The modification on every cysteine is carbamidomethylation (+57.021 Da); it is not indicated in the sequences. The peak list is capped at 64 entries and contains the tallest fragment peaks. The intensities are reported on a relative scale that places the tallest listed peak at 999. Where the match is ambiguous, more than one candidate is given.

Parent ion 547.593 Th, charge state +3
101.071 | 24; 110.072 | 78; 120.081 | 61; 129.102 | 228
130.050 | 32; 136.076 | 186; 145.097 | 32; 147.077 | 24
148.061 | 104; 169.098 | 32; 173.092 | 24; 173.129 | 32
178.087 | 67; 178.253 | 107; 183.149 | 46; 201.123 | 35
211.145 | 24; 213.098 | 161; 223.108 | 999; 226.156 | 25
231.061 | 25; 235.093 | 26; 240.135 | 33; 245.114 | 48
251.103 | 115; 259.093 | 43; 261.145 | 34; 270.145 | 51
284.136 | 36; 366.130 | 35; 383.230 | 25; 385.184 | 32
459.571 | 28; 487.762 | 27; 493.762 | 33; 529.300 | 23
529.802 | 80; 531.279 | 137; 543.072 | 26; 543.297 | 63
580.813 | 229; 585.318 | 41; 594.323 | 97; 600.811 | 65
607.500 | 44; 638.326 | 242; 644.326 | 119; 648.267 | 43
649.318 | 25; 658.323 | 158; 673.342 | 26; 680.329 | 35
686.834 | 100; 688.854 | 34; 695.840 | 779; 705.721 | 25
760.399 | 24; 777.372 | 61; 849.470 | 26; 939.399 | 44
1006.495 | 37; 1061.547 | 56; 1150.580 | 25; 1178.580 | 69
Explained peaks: immonium H at 110.072, immonium F at 120.081, immonium Y at 136.076, internal TA-CO at 145.097, internal TA at 173.092, y2 at 213.098, a2 at 223.108, internal DD at 231.061, b2 at 251.103, y3 at 284.136, b3 at 366.130, y4 at 385.184, y9²⁺ at 487.762, y10²⁺ at 531.279, y11²⁺ at 580.813, y12²⁺ at 638.326, y13-H2O²⁺ at 686.834, y13²⁺ at 695.840, y14²⁺ at 777.372, y10 at 1061.547
Sequence: SYDDVSSFRAKTAHG [99%]
Modified residues: none
Chemical formula: C70H105N21O25
Monoisotopic mass: 1639.7590 Da
Bond coverage: 9 of 14
Protein: Probable rRNA-processing protein EBP2 (EBNA1BP2, Q99848)
Protein's organism: Homo sapiens
Neutral mass: 1639.757 Da
Termini: one end was not made by the enzyme
Order not fixed by the main ion series: S7-K11, H14-G15

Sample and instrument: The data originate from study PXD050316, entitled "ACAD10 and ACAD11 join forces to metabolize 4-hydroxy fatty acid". Species sampled: Homo sapiens. Sample conditions: material: cell lysate affinity pull-down; extract: anti-HA pull-down. Enzyme: Glu-C. Acquired on Orbitrap Fusion Lumos with HCD.